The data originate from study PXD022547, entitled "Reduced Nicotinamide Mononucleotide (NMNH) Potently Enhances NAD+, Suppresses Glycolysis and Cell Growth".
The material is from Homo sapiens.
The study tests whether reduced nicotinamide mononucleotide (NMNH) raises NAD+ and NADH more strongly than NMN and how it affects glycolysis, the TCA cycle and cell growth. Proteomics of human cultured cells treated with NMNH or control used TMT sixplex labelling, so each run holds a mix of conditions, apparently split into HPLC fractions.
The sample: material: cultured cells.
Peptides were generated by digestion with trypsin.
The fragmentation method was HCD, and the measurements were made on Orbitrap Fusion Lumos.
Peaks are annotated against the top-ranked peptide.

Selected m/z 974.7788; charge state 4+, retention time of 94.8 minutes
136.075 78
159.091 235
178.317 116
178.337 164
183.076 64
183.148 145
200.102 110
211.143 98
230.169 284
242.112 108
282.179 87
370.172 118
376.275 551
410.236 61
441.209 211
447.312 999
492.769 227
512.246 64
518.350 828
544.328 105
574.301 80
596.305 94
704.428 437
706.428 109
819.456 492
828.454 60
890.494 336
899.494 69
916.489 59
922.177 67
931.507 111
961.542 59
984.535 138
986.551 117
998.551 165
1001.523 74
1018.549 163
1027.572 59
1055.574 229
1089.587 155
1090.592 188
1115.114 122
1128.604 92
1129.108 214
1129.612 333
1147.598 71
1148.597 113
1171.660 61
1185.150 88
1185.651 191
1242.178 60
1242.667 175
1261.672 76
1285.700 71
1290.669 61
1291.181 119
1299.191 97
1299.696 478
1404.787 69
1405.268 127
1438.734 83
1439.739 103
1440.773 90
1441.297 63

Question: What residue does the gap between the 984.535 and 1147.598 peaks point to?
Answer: Spacing 163.063 -> tyrosine (Y), residue mass 163.063.

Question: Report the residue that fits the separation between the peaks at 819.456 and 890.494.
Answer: The spacing of 71.038 matches alanine (A), whose residue mass is 71.037.

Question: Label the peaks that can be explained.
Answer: {"376.275": "y1 +K[TMT6plex]", "447.312": "y2 +A", "518.350": "y3 +A", "704.428": "y4 +W", "819.456": "y5 +D", "410.236": "y5^2+", "890.494": "y6 +A", "1018.549": "y7 +Q", "1089.587": "y8 +A", "242.112": "b2 +[Acetyl]-AQ", "370.172": "b3 +Q", "441.209": "b4 +A", "512.246": "b5 +A", "984.535": "b7 +DK[TMT6plex]", "492.769": "b7^2+", "1147.598": "b8 +Y", "574.301": "b8^2+", "1128.604": "b15^2+", "1185.150": "b16^2+ +I", "1242.178": "b17^2+ +N", "828.454": "b17^3+", "1299.191": "b18^2+ +N", "1001.523": "y7-NH3", "1185.651": "y9-NH3", "1242.667": "b9-H2O", "1290.669": "b18-NH3^2+", "183.148": "internal PL-CO", "200.102": "internal QA", "211.143": "internal PL", "282.179": "internal PLA", "544.328": "internal ADK[TMT6plex]", "596.305": "internal PLAQAD", "136.075": "Y immonium", "159.091": "W immonium", "230.169": "tag ion", "1090.592": "y8 13C", "1129.108": "b15^2+ 13C", "1129.612": "b15^2+ 13C2", "1291.181": "b18-NH3^2+ 13C"}

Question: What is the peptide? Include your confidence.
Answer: [Acetyl]-AQQAADK[TMT6plex]YLYVDK[TMT6plex]NFINNPLAQADWAAK[TMT6plex] (prob. 99%)

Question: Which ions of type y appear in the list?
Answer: y1, y2, y3, y4, y5, y6, y7 and y8.